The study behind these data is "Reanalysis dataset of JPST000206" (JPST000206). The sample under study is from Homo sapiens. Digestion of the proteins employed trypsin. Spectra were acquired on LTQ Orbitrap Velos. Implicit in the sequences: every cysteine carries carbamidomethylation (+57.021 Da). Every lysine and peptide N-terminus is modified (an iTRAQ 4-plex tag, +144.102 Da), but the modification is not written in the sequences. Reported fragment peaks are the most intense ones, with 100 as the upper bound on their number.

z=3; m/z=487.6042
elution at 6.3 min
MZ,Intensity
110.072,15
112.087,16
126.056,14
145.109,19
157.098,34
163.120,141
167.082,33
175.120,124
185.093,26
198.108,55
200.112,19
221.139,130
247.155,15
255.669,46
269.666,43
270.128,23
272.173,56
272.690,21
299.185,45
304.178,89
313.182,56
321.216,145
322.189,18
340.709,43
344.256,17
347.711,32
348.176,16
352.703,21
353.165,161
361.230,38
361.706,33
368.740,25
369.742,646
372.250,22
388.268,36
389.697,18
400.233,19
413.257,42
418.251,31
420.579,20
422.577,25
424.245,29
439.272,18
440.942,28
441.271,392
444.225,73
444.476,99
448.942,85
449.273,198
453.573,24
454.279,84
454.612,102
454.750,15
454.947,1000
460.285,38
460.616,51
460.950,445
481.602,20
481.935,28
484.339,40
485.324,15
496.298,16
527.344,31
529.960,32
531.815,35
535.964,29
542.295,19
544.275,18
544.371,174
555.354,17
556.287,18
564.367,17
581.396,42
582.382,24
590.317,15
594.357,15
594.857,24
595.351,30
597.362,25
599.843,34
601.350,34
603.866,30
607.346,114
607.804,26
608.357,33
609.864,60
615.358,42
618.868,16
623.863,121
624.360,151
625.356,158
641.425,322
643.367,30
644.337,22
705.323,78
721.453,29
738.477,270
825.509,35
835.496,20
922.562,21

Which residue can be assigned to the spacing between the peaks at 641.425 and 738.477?
Measured gap 97.052 versus residue mass 97.053: a match to proline (P).

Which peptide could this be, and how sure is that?
RAS[Phospho]PSPPPKR (0.99)

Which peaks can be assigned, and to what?
175.12 y1
544.37 y3
272.69 y3(2+)
641.43 y4
321.22 y4(2+)
738.48 y5
369.74 y5(2+)
825.51 y6
413.26 y6(2+)
922.56 y7
372.25 b2
270.13 b3(2+)
527.34 y3-17
721.45 y5-17
361.23 y5-17(2+)
496.30 y8-98(2+)
531.82 y9-98(2+)
441.27 b3-98
221.14 b3-98(2+)
269.67 b4-98(2+)
625.36 b5-98
705.32 b5-18
313.18 b5-98(2+)
353.17 b5-18(2+)
361.71 b6-98(2+)
594.86 b9-98(2+)
344.26 a2
454.95 p-98(3+)
481.60 p-18(3+)
481.94 p-17(3+)
157.10 int. PS-28
167.08 int. PS-18
185.09 int. PS
564.37 int. PPPK
112.09 R-17 immonium
145.11 cleaved tag
595.35 b9-98(2+) 13C

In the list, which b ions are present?
b2 and b3.

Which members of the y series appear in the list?
y1, y3, y4, y5, y6 and y7.

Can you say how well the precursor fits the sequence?
Since the calculated m/z is 487.6041, the error works out to +0.2 ppm.